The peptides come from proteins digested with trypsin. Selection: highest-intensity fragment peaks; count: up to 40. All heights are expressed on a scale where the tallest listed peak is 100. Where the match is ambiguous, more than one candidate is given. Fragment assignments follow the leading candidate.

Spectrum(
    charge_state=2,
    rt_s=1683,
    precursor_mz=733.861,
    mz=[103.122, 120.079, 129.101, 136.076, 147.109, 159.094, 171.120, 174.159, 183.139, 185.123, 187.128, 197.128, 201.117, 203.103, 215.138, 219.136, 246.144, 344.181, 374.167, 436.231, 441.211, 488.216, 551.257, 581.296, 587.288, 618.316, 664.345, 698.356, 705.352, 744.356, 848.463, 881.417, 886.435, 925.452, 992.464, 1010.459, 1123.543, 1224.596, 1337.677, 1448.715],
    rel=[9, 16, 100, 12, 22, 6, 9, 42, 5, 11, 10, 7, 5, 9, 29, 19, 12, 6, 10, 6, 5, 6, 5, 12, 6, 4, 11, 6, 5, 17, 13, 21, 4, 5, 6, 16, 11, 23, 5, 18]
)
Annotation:
581.30: y5
744.36: y6
881.42: y7
441.21: y7 2+
1010.46: y8
1123.54: y9
1224.60: y10
1337.68: y11
344.18: b3
886.44: b7
129.10: y1-H2O
992.46: y8-H2O
705.35: b6-H2O
925.45: b8-H2O
587.29: b10-H2O 2+
215.14: a2
120.08: immonium F
136.08: immonium Y
Likeliest peptide: ELTLEHYGFTEK
Probability correct: 99%
Formula: C67H99N15O22 | Monoisotopic mass: 1465.7089 Da | Backbone bonds with an ion: 7 of 11 | Residues whose order the peaks leave open: G8-K12